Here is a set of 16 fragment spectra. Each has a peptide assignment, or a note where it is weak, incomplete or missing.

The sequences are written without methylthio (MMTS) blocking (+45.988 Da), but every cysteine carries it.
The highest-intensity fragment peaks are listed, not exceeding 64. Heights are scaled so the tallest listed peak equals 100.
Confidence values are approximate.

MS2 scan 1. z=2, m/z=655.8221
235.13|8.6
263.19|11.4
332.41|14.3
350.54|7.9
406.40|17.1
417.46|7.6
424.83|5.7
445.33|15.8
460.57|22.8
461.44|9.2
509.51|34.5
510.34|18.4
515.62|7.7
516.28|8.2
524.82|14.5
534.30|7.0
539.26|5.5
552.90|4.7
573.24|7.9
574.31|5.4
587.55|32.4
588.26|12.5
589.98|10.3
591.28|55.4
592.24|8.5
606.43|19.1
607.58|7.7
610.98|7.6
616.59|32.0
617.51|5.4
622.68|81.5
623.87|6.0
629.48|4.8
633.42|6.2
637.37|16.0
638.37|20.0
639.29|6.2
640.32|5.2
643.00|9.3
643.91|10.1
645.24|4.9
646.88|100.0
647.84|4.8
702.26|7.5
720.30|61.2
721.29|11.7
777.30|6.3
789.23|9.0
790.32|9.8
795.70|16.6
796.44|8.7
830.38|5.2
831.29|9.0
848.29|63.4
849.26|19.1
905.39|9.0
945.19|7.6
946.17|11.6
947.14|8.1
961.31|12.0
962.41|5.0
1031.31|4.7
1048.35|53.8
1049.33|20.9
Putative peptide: VYSIQEGQSGSR
Confidence: 99%
Error: +2.6 ppm
Intensity explained: 48%
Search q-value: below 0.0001
Species: Bemisia tabaci
Peak labels: a2 235.13, b2 263.19, y8++ 424.83, b4-H2O 445.33, y10++ 524.82, y5 534.30, y6 or b5 591.28, y11++ 606.43, precursor-H2O++ 646.88, y7 720.30, y7 M+1 721.29, b7 777.30, y8-H2O 830.38, y8-NH3 831.29, y8 848.29, y8 M+1 849.26, b8 905.39, y9 961.31, y9 M+1 962.41, y10 1048.35, y10 M+1 1049.33

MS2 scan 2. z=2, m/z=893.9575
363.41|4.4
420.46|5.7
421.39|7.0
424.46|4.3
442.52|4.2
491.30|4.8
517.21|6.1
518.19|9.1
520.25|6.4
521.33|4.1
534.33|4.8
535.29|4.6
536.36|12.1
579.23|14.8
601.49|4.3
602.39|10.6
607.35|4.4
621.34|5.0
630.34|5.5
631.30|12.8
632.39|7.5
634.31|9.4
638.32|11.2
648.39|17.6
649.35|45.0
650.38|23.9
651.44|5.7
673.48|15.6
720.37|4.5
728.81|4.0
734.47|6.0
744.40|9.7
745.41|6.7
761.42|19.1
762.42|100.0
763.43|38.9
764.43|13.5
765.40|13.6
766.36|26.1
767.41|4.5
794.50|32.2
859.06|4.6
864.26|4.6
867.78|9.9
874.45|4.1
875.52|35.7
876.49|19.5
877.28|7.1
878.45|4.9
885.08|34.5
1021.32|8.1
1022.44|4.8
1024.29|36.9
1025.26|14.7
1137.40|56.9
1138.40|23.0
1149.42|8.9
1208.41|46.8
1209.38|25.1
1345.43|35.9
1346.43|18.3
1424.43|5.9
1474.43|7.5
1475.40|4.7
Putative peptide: AKLEHALEEQFQTSR
Confidence: 99%
Error: -0.3 ppm
Intensity explained: 46%
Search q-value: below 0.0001
Species: Bemisia tabaci
Peak labels: y4 491.30, b5 579.23, y5 638.32, y11++ 673.48, y6 766.36, y6 M+1 767.41, y13++ 794.50, b8-H2O 874.45, precursor-H2O++ 885.08, b9 1021.32, b9 M+1 1022.44, y8 1024.29, y8 M+1 1025.26, y9 1137.40, y9 M+1 1138.40, b10 1149.42, y10 1208.41, y10 M+1 1209.38, y11 1345.43, y11 M+1 1346.43, b12 1424.43, y12 1474.43, y12 M+1 1475.40

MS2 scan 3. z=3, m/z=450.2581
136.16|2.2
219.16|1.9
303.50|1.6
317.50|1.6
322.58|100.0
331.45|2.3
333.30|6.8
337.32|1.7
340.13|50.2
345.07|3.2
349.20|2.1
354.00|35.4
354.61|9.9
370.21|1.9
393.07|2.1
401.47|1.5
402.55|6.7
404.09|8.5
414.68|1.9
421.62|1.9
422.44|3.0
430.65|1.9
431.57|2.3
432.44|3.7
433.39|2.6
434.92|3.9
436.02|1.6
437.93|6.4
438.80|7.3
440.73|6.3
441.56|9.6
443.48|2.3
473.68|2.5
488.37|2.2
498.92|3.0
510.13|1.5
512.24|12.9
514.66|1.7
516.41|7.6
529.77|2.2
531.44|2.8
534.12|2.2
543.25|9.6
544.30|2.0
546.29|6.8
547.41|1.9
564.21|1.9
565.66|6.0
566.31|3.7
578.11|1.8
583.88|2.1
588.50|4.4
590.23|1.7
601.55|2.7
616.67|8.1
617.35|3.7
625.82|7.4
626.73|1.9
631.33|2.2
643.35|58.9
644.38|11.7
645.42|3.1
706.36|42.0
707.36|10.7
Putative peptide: FAKPVYPGQTLK
Confidence: 98%
Error: -1.9 ppm
Intensity explained: 55%
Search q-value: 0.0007
Species: Bemisia tabaci
Peak labels: Y immonium 136.16, y6++ 322.58, b6++ 354.00, y7++ 404.09, b5 543.25, b5 M+1 544.30, y5 546.29, y5 M+1 547.41, y6 643.35, y6 M+1 644.38, b6 706.36, b6 M+1 707.36

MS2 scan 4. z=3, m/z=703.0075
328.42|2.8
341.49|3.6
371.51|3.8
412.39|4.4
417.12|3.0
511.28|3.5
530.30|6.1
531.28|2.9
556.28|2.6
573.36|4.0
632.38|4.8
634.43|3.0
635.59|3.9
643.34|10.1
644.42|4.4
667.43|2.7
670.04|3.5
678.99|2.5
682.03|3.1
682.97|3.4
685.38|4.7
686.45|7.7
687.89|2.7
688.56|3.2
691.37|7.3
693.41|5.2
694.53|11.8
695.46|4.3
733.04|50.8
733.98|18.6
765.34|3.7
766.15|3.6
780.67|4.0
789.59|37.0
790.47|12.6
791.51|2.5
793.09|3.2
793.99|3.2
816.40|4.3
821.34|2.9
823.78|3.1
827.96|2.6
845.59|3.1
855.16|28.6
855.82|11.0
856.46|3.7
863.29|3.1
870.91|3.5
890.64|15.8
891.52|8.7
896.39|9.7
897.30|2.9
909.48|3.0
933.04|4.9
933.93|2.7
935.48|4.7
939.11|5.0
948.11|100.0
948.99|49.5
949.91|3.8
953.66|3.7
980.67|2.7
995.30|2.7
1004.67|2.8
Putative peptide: VLDAMLPFMTSAYGNPHSR
Confidence: 90%
Error: -0.9 ppm
Intensity explained: 47%
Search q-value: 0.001
Species: Bemisia tabaci
Peak labels: b5 530.30, b5 M+1 531.28, b6 643.34, b6 M+1 644.42, y6 667.43, y13++ 733.04, y14++ 789.59, y15++ or b16++ 855.16, y16++ 890.64, y17++ 948.11

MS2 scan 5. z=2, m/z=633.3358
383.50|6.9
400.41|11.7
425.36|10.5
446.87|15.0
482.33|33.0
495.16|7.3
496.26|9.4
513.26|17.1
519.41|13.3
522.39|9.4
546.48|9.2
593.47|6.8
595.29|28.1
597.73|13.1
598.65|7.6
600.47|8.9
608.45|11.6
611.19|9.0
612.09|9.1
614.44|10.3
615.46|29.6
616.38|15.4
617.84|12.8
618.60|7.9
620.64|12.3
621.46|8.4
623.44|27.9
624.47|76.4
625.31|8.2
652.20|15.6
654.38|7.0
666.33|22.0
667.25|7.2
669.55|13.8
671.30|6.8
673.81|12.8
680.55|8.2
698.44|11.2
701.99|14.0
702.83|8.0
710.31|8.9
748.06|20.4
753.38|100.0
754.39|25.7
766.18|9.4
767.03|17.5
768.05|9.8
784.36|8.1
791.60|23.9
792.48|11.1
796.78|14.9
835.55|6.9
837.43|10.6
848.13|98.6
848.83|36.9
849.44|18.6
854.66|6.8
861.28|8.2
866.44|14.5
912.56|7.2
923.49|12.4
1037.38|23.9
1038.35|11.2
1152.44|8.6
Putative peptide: IDNGLSALGFMK
Confidence: 90%
Error: +6.7 ppm
Intensity explained: 41%
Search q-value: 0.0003
Species: Bemisia tabaci
Peak labels: y4 482.33, b5-H2O 495.16, b5-NH3 496.26, b5 513.26, y10++ 519.41, y5 595.29, precursor-H2O++ 624.47, b7-NH3 654.38, y6 666.33, y6 M+1 667.25, b7 671.30, y7 753.38, y7 M+1 754.39, b8 784.36, y8-NH3 849.44, y8 866.44, y9 923.49, y10 1037.38, y10 M+1 1038.35, y11 1152.44

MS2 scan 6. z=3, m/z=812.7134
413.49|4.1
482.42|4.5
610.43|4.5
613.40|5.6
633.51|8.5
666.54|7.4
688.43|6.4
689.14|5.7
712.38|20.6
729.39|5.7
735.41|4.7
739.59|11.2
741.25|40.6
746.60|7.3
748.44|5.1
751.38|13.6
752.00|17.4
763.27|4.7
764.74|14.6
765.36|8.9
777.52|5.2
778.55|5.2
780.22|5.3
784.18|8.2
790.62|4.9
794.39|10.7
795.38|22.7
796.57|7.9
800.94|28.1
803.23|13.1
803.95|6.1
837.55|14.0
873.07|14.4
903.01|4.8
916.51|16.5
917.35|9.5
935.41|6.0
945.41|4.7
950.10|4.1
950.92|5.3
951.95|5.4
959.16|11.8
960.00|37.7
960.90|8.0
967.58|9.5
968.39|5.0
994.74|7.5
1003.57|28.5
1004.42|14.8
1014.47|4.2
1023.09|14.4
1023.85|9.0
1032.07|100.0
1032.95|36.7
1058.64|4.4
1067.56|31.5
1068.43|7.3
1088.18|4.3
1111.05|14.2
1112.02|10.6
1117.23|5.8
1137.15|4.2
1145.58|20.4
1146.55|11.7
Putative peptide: SGASAGSSSAGDKQSGRPSEEQLDK
Confidence: 99%
Error: +1.0 ppm
Intensity explained: 48%
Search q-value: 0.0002
Species: Bemisia tabaci
Peak labels: y21+++ 712.38, y22+++ 741.25, y13++ 751.38, b10 763.27, y15++ 837.55, y16++ 873.07, b20++ 903.01, y17++ 916.51, b12 935.41, y8 945.41, y18++ 960.00, b21++ 967.58, y19++ 1003.57, y20++ 1032.07, y21++ 1067.56, b23++ 1088.18, y22++ 1111.05, b24++ 1145.58

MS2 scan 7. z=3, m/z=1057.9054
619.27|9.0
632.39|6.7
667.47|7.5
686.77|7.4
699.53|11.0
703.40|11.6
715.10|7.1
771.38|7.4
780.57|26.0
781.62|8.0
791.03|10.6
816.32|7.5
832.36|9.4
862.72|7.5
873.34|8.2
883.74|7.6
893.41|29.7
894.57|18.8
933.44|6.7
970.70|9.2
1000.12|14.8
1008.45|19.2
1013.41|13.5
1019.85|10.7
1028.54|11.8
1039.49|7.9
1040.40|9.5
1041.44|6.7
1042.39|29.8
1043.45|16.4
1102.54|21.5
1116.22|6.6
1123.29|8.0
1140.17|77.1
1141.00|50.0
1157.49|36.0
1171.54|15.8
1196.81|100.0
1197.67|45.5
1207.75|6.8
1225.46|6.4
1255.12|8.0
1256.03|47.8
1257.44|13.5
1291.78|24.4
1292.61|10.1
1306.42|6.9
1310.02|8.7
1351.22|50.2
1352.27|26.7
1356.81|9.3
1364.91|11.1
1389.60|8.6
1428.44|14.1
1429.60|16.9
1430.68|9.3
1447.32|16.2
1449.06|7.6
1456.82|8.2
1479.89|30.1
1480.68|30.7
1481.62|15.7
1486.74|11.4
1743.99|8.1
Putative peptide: LMLIPLVLPGGAMNPLIGDVDPILDDDLNK
Confidence: 90%
Error: -0.9 ppm
Intensity explained: 43%
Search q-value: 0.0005
Species: Bemisia tabaci
Peak labels: y14++ 771.38, b7 780.57, b7 M+1 781.62, b16++ 816.32, y7 832.36, b8 893.41, b8 M+1 894.57, y17++ 933.44, b20++ 1008.45, y9 1042.39, y9 M+1 1043.45, y22++ 1140.17, y10 1157.49, y23++ 1196.81, b13 1306.42, y26++ 1351.22, y13 1428.44, b28-H2O++ 1447.32, b17 1743.99

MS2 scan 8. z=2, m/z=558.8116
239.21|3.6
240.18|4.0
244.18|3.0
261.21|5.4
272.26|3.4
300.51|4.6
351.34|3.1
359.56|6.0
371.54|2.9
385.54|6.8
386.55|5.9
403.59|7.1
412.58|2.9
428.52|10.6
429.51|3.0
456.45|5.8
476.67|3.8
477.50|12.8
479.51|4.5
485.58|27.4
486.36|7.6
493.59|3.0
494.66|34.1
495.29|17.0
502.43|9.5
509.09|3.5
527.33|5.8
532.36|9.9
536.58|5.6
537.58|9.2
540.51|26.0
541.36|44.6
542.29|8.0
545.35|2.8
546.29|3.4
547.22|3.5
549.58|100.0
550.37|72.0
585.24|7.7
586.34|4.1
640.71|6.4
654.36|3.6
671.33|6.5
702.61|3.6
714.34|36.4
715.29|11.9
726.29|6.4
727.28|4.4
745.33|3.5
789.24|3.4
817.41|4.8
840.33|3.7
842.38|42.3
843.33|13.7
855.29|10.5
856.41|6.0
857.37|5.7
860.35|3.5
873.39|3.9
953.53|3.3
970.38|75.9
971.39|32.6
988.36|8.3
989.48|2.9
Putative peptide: IWREEQKK
Confidence: 99%
Error: -0.1 ppm
Intensity explained: 44%
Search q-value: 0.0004
Species: Bemisia tabaci
Peak labels: a2 272.26, y7++ 502.43, y4 532.36, precursor-H2O++ 549.58, b4 585.24, b5 714.34, b5 M+1 715.29, y6 817.41, b6 842.38, b6 M+1 843.33, b7-NH3 953.53, b7 970.38, b7 M+1 971.39

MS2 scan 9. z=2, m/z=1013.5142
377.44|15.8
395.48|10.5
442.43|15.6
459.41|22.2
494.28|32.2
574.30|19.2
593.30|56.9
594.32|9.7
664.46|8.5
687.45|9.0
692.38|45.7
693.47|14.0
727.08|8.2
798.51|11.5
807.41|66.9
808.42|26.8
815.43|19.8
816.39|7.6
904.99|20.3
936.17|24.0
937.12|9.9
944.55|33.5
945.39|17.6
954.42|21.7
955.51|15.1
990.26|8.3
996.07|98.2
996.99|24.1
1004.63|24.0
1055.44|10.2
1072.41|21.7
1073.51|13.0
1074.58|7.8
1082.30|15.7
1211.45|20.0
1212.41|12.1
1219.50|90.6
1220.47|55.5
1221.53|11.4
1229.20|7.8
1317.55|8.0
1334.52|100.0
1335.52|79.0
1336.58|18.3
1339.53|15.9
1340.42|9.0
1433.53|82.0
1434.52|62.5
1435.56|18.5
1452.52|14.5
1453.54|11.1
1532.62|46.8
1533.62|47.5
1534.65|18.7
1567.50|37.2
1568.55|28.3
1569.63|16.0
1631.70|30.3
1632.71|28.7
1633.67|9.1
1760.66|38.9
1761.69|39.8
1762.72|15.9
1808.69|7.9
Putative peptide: HQEVVVDFQEQLDQLAK
Confidence: 99%
Error: -1.4 ppm
Intensity explained: 79%
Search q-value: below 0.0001
Species: Bemisia tabaci
Peak labels: y4 459.41, b4 494.28, y5 574.30, b5 593.30, b5 M+1 594.32, y6 687.45, b6 692.38, b6 M+1 693.47, b7 807.41, b7 M+1 808.42, y7 815.43, b15++ 904.99, y8 944.55, y8 M+1 945.39, b8 954.42, b8 M+1 955.51, precursor-H2O++ 1004.63, y9-NH3 1055.44, y9 1072.41, y9 M+1 1073.51, b9 1082.30, b10 1211.45, b10 M+1 1212.41, y10 1219.50, y10 M+1 1220.47, y11-NH3 1317.55, y11 1334.52, y11 M+1 1335.52, b11 1339.53, b11 M+1 1340.42, y12 1433.53, y12 M+1 1434.52, b12 1452.52, b12 M+1 1453.54, y13 1532.62, y13 M+1 1533.62, b13 1567.50, b13 M+1 1568.55, y14 1631.70, y14 M+1 1632.71, y15 1760.66, y15 M+1 1761.69, b15 1808.69

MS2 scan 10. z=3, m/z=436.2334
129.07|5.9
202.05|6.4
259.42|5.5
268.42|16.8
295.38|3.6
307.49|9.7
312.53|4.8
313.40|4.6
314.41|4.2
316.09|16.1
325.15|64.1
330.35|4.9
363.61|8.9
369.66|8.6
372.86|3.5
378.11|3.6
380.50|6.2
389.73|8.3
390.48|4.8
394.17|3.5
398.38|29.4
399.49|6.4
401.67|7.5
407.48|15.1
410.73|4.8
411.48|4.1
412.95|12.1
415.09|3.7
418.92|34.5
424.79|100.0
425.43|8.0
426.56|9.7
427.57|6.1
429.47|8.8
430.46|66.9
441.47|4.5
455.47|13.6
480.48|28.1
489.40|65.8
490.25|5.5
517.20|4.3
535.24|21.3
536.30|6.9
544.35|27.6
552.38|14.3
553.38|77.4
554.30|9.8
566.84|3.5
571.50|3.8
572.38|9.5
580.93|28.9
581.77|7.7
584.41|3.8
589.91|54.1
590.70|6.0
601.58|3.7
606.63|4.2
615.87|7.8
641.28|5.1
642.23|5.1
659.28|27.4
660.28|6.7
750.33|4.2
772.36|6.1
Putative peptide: SNKVTELHGHGK
Confidence: 99%
Error: -0.4 ppm
Intensity explained: 53%
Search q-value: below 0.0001
Species: Bemisia tabaci
Peak labels: b2 202.05, y5++ 268.42, y6++ 325.15, y10+++ 369.66, y4 398.38, y4 M+1 399.49, y11+++ 407.48, b4 429.47, precursor-H2O+++ 430.46, b8++ 455.47, y9-H2O++ 480.48, y9++ 489.40, y5 535.24, y5 M+1 536.30, b10++ 552.38, y10++ 553.38, b11++ 580.93, b6 659.28, b6 M+1 660.28, b7 772.36

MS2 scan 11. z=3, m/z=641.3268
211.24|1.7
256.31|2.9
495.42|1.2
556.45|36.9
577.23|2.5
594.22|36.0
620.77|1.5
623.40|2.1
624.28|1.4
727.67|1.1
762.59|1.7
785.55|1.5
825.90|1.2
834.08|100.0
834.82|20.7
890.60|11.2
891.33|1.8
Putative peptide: AALPDYEEANNKGALAFK
Confidence: 60%
Peak labels: b3 256.31, y15+++ 556.45, y16+++ 594.22, y15++ 834.08, y16++ 890.60

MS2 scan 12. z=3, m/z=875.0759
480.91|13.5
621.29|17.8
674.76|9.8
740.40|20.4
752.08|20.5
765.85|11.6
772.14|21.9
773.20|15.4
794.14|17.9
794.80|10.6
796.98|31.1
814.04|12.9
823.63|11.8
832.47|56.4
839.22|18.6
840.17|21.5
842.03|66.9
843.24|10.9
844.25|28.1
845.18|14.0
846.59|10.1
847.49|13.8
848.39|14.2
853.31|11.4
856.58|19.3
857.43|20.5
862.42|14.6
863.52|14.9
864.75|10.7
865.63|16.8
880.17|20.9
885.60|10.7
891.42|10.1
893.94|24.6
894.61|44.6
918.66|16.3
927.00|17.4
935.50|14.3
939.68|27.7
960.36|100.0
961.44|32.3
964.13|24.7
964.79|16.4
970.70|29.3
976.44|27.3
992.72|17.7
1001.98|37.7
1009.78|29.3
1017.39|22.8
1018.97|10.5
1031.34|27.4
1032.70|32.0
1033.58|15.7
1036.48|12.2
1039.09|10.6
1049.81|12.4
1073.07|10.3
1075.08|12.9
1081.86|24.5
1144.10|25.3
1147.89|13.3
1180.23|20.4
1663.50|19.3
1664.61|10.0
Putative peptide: SLGSGYDMNAPAPAM[Oxidation]IAPEIPEYGR
Confidence: 50%
Next best: SLGSGYDM[Oxidation]NAPAPAMIAPEIPEYGR, 40%
Species: Bemisia tabaci
Peak labels (top candidate): y8++ 480.91, y5 621.29, b15++ 740.40, y14++ 765.85, b16++ 796.98, b17++ 832.47, y7 863.52, y8 960.36, y8 M+1 961.44, b20++ 1001.98, y9 1031.34, b17 1663.50, b17 M+1 1664.61

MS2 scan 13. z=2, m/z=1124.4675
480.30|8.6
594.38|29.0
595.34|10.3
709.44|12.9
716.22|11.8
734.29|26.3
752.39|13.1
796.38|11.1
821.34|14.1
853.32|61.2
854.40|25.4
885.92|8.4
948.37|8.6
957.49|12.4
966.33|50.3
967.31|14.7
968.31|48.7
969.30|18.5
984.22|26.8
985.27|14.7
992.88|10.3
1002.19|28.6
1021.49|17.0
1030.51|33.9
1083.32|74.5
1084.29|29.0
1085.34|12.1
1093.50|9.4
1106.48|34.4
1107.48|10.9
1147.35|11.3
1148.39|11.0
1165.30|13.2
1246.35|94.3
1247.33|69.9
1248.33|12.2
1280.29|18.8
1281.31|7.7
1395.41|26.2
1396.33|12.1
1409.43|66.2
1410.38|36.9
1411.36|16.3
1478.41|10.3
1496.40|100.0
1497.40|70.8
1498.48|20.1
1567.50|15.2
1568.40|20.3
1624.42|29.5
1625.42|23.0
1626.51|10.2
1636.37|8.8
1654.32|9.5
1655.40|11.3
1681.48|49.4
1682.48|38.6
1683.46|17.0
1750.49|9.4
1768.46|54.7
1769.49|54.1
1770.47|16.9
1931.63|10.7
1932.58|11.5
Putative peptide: TSGAYSGGASYYDDGSDGQYVK
Confidence: 99%
Error: -1.6 ppm
Intensity explained: 85%
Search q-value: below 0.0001
Peak labels: b5 480.30, y5 594.38, y5 M+1 595.34, y6 709.44, b9-H2O 734.29, b9 752.39, y7 796.38, b10-H2O 821.34, y8 853.32, y8 M+1 854.40, y18++ 966.33, y9 968.31, y9 M+1 969.30, b11-H2O 984.22, b11-H2O M+1 985.27, b11 1002.19, y20-H2O++ 1021.49, y20++ 1030.51, y10 1083.32, y10 M+1 1084.29, b12-H2O 1147.35, b12 1165.30, y11 1246.35, y11 M+1 1247.33, b13 1280.29, b13 M+1 1281.31, b14 1395.41, b14 M+1 1396.33, y12 1409.43, y12 M+1 1410.38, y13-H2O 1478.41, y13 1496.40, y13 M+1 1497.40, y14 1567.50, y15 1624.42, y15 M+1 1625.42, b17-H2O 1636.37, b17 1654.32, b17 M+1 1655.40, y16 1681.48, y16 M+1 1682.48, y17-H2O 1750.49, y17 1768.46, y17 M+1 1769.49, y18 1931.63, y18 M+1 1932.58

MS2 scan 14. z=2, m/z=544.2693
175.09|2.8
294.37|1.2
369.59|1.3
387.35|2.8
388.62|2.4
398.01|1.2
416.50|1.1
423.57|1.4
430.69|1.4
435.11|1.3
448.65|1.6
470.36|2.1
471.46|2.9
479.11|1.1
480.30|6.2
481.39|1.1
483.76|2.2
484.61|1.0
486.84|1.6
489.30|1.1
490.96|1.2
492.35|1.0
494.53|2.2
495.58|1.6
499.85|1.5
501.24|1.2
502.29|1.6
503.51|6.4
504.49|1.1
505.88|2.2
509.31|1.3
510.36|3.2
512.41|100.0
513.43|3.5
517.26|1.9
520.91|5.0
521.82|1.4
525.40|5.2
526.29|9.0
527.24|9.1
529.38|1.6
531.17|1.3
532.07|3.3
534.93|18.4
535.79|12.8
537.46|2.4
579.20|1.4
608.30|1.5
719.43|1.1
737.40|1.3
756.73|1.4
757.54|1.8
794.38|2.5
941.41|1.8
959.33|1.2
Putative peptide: RHGEVGTGM[Oxidation]K
Confidence: 99%
Error: +0.0 ppm
Intensity explained: 10%
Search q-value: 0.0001
Species: Bemisia tabaci
Peak labels: b4 480.30, b4 M+1 481.39, precursor-H2O++ 534.93

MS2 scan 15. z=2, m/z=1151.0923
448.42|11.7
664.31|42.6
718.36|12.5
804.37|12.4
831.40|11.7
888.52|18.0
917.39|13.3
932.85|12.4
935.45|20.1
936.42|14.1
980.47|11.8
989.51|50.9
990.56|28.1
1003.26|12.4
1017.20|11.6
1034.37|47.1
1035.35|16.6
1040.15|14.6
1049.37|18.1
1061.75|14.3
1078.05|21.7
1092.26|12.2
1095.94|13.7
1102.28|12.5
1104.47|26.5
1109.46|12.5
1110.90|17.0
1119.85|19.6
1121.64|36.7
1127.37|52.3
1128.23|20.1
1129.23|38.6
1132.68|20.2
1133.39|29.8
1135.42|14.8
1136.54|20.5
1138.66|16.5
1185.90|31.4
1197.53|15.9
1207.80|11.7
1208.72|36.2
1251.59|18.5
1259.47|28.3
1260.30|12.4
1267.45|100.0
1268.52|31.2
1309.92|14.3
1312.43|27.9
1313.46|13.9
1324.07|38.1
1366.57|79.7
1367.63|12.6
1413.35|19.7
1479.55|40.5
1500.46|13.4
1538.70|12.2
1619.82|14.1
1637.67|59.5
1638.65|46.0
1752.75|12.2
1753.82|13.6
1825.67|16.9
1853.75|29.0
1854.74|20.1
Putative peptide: GKYVTDGTIVYDTGLLETDLK
Confidence: 99%
Error: -3.8 ppm
Intensity explained: 54%
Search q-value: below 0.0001
Peak labels: b6 664.31, y6 718.36, y7 831.40, b9-H2O 917.39, b9 935.45, b9 M+1 936.42, y9 989.51, y9 M+1 990.56, b10 1034.37, b10 M+1 1035.35, y19-H2O++ 1049.37, b20++ 1078.05, y10 1104.47, b11 1197.53, y11 1267.45, y11 M+1 1268.52, b12 1312.43, b12 M+1 1313.46, y12 1366.57, y12 M+1 1367.63, y13 1479.55, y15 1637.67, y15 M+1 1638.65, y16 1752.75, y16 M+1 1753.82, b17 1825.67, y17 1853.75, y17 M+1 1854.74

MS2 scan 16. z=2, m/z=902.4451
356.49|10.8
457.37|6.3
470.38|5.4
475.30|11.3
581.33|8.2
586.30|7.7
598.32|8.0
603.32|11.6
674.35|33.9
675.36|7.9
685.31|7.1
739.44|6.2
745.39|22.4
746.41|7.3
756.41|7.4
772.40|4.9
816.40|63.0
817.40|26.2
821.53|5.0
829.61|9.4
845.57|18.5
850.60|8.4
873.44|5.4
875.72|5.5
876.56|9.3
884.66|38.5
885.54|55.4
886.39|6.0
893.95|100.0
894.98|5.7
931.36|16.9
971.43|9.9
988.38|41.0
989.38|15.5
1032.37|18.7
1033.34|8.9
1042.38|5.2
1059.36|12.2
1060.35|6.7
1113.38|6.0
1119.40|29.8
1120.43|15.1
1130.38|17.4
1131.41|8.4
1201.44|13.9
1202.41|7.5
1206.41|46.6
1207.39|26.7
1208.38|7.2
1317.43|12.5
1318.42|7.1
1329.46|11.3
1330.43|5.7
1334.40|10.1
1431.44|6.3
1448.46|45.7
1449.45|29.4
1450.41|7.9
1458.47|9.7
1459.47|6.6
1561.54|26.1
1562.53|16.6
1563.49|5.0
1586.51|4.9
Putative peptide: NKLNQSSTDAAAQEQAK
Confidence: 99%
Error: -0.1 ppm
Intensity explained: 70%
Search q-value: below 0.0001
Species: Bemisia tabaci
Peak labels: y4 475.30, b5-NH3 581.33, y5-NH3 586.30, b5 598.32, y5 603.32, y6 674.35, y6 M+1 675.36, b6 685.31, y7 745.39, y7 M+1 746.41, y8 816.40, y8 M+1 817.40, y16++ 845.57, b8 873.44, y9 931.36, b9 988.38, b9 M+1 989.38, y10 1032.37, y10 M+1 1033.34, b10-NH3 1042.38, b10 1059.36, b10 M+1 1060.35, b11-NH3 1113.38, y11 1119.40, y11 M+1 1120.43, b11 1130.38, b11 M+1 1131.41, b12 1201.44, b12 M+1 1202.41, y12 1206.41, y12 M+1 1207.39, y13-NH3 1317.43, y13-NH3 M+1 1318.42, b13 1329.46, b13 M+1 1330.43, y13 1334.40, y14-NH3 1431.44, y14 1448.46, y14 M+1 1449.45, b14 1458.47, b14 M+1 1459.47, y15 1561.54, y15 M+1 1562.53, b15 1586.51

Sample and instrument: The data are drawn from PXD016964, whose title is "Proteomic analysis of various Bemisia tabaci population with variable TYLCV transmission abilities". The sample originates from Bemisia tabaci. Proteins were cut into peptides with trypsin. The measurements were made on LTQ Orbitrap Velos. Fragment m/z values are accurate only to about 0.5.